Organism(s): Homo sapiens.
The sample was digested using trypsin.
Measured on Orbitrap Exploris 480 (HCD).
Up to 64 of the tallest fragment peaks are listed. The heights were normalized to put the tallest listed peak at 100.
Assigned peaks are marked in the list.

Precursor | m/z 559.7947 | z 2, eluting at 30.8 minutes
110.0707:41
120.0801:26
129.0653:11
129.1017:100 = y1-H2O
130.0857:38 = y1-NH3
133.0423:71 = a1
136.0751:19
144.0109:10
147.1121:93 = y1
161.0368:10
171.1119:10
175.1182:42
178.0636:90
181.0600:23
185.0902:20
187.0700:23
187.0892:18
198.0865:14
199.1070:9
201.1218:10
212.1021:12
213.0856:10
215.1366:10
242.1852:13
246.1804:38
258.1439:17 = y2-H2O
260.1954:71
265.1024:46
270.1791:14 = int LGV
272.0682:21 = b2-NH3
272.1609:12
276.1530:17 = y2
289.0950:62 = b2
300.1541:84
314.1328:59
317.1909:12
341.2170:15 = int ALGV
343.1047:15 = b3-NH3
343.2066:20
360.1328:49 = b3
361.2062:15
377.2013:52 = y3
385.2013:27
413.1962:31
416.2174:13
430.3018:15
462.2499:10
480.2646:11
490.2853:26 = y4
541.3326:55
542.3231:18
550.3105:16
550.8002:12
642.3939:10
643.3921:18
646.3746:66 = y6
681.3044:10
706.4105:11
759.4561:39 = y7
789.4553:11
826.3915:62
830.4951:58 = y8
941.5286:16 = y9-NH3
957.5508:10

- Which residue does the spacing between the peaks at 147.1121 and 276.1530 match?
  Here the gap is 129.0409, a match for glutamate (E) with its residue mass of 129.0426.

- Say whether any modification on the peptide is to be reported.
  Yes, it bears carbamidomethylation on C1.

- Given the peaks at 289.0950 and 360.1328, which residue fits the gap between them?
  Between the peaks lies a gap of 71.0378, matching alanine (A), for which the residue mass is 71.0371.

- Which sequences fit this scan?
  C(cam)QALGVITEK
How sure: 99%

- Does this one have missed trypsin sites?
  No site was missed.

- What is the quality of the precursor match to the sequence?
  The error is -4.7 ppm, given a calculated m/z of 559.7973.